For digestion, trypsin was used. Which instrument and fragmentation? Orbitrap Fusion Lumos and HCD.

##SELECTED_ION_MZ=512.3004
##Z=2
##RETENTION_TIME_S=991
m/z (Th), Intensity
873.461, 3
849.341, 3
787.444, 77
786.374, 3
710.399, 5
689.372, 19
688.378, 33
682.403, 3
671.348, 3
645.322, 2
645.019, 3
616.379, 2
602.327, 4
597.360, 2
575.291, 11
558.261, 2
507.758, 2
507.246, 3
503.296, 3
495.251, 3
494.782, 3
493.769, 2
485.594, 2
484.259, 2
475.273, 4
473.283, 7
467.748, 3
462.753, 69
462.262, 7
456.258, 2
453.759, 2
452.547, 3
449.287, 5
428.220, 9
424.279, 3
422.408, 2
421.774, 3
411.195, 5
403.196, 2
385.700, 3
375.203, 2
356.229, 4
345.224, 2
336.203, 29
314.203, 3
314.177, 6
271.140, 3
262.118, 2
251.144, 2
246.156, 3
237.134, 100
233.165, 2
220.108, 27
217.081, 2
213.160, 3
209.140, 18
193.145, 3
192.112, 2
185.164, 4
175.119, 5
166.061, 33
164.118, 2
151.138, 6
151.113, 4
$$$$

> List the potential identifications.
{"VHVIFNYK(+4)": "very high, 98%"}

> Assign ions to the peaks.
151.14 is y1+; 209.14 is a2+; 237.13 is b2+; 314.20 is y2+; 336.20 is b3+; 375.20 is internal IFN; 449.29 is b4+; 503.30 is p-H2O++; 682.40 is a6+; 710.40 is b6+; 873.46 is b7+

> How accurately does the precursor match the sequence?
The theoretical value, m/z 512.2998, yields a relative error of +1.1 ppm.

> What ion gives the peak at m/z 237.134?
Ion: b2+. m/z: 237.134. Corresponds to the first 2 residues (VH), charge 1+.

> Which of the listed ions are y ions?
y1 and y2.

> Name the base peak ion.
The peak at m/z 237.134 is b2+: the first 2 residues (VH), charge 1+.